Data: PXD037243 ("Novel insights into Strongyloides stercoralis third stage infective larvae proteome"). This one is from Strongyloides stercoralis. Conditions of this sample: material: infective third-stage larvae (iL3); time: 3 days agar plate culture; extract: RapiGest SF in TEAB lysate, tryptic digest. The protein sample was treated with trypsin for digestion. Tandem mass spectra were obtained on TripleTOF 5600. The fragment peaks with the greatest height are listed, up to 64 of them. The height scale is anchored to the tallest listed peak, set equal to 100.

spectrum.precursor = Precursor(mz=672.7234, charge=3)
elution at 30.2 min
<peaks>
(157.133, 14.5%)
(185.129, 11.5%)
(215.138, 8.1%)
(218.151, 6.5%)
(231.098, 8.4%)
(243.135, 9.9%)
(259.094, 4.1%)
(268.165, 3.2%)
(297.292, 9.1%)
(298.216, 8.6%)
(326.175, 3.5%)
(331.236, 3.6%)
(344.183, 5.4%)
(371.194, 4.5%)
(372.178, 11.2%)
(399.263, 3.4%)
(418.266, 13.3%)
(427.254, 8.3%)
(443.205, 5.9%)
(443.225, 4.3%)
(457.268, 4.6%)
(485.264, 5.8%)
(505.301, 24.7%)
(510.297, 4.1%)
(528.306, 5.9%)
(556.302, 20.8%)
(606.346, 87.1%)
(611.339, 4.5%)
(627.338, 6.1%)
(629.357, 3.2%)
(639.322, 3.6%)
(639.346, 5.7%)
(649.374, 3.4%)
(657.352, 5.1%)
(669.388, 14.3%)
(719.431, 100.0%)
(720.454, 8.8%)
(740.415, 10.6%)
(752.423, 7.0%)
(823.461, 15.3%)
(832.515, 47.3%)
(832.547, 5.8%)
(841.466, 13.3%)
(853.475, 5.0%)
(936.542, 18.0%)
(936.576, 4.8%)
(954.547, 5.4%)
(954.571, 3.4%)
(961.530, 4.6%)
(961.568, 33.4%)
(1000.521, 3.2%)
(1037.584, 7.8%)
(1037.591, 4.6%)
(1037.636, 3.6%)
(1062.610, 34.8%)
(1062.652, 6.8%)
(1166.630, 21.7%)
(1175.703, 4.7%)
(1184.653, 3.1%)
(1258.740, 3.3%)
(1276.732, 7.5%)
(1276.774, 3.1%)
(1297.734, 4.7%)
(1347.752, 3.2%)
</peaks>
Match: AIIEEIATLTEIITSSLAK (0.99)
Molecular formula: C90H158N20O31 | Calculated monoisotopic mass: 2015.1402 Da | Mass error: +4.1 ppm | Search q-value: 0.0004 | Precursor neutral mass: 2015.148 Da | Residues the ladder does not order: A1-I2, A18-K19
Peak labels: a2 at 157.133; b2 at 185.129; int TL at 215.138; y2 at 218.151; int TE at 231.098; int IE at 243.135; int EE at 259.094; b3 at 298.216; int LTE-H2O at 326.175; y3 at 331.236; int LTE at 344.183; int IEE at 372.178; a4 at 399.263; y4 at 418.266; b4 at 427.254; int LTEI at 457.268; int IIEE at 485.264; y5 at 505.301; a5 at 528.306; b5 at 556.302; y6 at 606.346; b6 at 669.388; y7 at 719.431; b7 at 740.415; b8-H2O at 823.461; y8 at 832.515; b8 at 841.466; b9-H2O at 936.542; b9 at 954.547; y9 at 961.568; b10-H2O at 1037.584; y10 at 1062.610; b11-H2O at 1166.630; y11 at 1175.703; b11 at 1184.653; y12-H2O at 1258.740; y12 at 1276.732; b12 at 1297.734; y13 at 1347.752